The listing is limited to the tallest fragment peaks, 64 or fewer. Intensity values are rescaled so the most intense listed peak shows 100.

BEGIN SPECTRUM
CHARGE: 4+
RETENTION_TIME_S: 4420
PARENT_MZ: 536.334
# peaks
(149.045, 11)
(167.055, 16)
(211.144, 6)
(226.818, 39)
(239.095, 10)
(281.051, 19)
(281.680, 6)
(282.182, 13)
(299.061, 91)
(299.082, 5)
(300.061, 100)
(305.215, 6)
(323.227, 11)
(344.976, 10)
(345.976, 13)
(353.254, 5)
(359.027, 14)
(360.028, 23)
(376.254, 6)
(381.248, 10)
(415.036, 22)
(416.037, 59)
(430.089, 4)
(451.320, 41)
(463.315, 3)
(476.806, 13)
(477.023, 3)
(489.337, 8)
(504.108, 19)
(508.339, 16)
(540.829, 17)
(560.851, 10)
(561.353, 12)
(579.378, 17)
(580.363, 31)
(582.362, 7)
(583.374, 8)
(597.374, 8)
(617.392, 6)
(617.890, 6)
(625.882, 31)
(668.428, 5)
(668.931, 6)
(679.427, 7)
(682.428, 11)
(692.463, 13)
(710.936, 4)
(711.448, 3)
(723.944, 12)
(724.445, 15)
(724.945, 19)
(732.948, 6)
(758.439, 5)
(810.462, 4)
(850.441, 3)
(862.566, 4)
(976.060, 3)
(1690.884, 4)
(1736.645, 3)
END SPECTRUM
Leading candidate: [TMTpro]-QSK[TMTpro]PALVDLMK[TMTpro] [90%]
Mods: a TMTpro tag on the N-terminus, a TMTpro tag on K3 and a TMTpro tag on K11; Calculated mass: 2141.3064 Da; Share of listed intensity explained: 16%; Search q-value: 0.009; Observed mass: 2141.307 Da; Order not fixed by the main ion series: Q1-K3, P4-A5
What each peak is:
y(1)	451.320
y(2)	582.362
y(4)	810.462
b(3)++	476.806
b(5)++	560.851
b(6)++	617.392
b(8)++	724.445
whole tag	305.215
b(5)++ iso1	561.353
b(6)++ iso1	617.890
b(8)++ iso1	724.945

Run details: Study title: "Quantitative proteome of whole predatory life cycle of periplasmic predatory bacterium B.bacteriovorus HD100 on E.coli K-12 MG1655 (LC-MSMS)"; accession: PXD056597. Material from Bdellovibrio bacteriovorus HD100 was analysed. Sample conditions: strain: HD100 and K-12 MG1655; material: cell pellet; genotype: wild type; medium: Ca/HEPES buffer. Proteolysis was carried out with trypsin. Instrument | Orbitrap Fusion Lumos.